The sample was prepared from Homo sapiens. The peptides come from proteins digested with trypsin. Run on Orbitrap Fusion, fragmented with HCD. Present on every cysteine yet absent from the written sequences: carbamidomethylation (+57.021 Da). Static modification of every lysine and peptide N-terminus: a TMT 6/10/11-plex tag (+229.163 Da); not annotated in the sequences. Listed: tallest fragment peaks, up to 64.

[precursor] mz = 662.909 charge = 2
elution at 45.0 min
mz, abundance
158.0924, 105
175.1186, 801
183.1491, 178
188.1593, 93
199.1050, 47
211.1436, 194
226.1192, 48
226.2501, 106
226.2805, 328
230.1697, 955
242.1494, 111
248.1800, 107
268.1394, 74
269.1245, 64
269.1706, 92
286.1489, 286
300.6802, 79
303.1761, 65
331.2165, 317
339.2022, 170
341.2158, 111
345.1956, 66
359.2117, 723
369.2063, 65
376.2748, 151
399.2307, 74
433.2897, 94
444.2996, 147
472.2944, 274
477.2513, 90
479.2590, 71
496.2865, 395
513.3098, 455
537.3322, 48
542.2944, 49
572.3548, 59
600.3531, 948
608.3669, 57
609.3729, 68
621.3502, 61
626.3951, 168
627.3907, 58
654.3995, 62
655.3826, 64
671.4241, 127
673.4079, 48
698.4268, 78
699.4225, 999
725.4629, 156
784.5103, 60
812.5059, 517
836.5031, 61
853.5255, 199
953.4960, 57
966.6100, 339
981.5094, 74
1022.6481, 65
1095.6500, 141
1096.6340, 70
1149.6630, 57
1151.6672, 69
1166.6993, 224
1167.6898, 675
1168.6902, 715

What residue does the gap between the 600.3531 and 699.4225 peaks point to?
The residue mass of valine (V) is 99.0684, which matches the gap of 99.0694.

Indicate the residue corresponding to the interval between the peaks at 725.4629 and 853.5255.
Difference 128.0626, in line with glutamine (Q) (residue mass 128.0586).

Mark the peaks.
| m/z | ion |
|---|---|
| 175.12 | y1 +R |
| 303.18 | y2 +Q |
| 513.31 | y4 +PL |
| 626.40 | y5 +I |
| 725.46 | y6 +V |
| 853.53 | y7 +Q |
| 966.61 | y8 +I |
| 359.21 | b1 +E |
| 472.29 | b2 +I |
| 600.35 | b3 +Q |
| 699.42 | b4 +V |
| 812.51 | b5 +I |
| 1022.65 | b7 +PL |
| 158.09 | y1-17 |
| 286.15 | y2-17 |
| 399.23 | y3-17 |
| 496.29 | y4-17 |
| 609.37 | y5-17 |
| 836.50 | y7-17 |
| 331.22 | a1 |
| 444.30 | a2 |
| 572.35 | a3 |
| 671.42 | a4 |
| 784.51 | a5 |
| 654.40 | precursor-17^2 |
| 183.15 | internal IP-28 |
| 211.14 | internal IP |
| 242.15 | internal IQ |
| 339.20 | internal PLQ |
| 341.22 | internal IQV |
| 230.17 | intact tag |

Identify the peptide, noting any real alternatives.
  EIQVIPLQR | secure, 99%

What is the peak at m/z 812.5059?
m/z 812.5059 is due to b5, that is, the first 5 residues (EIQVI), charge 1+.

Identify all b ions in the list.
b1, b2, b3, b4, b5 and b7.

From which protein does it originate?
Inositol monophosphatase 1 (IMPA1, P29218), residues 265 to 273.

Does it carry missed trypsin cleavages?
The peptide contains none.